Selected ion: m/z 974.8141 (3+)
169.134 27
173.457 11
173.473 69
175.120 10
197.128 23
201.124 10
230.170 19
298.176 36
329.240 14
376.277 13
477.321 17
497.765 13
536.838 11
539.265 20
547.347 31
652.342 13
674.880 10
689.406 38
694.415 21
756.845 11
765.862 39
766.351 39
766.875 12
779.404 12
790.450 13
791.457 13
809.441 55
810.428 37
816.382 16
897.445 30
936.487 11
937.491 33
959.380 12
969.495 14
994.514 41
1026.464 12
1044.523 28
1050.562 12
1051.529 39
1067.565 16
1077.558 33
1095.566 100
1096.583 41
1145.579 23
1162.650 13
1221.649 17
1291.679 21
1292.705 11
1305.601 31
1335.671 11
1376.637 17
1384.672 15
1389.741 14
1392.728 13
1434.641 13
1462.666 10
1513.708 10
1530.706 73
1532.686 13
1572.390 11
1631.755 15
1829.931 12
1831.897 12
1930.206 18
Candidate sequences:
#1 [TMT6plex]-VFAFDQGTPVTPGAC[Carbamidomethyl]TFSSAINSYR | 0.99
Modifications: a TMT 6/10/11-plex tag on the N-terminus and carbamidomethylation on C15
Calculated monoisotopic mass: 2921.4221 Da
Cleavages seen: 17 of 24
Protein: Fibrocystin-L (CHLRE_07g340450v5, A0A2K3DKH4)
Assignments:
169.134	internal PV-CO
175.120	y1
197.128	internal PV
201.124	internal VT
230.170	intact tag
298.176	internal TPV
329.240	b1
539.265	y4
547.347	b3
652.342	y5
694.415	b4
756.845	y14-H2O(2+)
765.862	y14(2+)
809.441	b5
816.382	y15(2+)
897.445	y8
937.491	b6
994.514	b7
1044.523	y9
1077.558	b8-H2O
1095.566	b8
1145.579	y10
1291.679	b10
1305.601	y11
1376.637	y12
1392.728	b11
1530.706	y14
1631.755	y15

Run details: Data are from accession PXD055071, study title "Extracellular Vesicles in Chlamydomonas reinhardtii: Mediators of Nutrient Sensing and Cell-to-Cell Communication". Sample origin: Chlamydomonas reinhardtii. Conditions of this sample: material: extracellular vesicles from culture medium. Proteolytic enzyme: trypsin. Instrument: Orbitrap Fusion; fragmentation: HCD.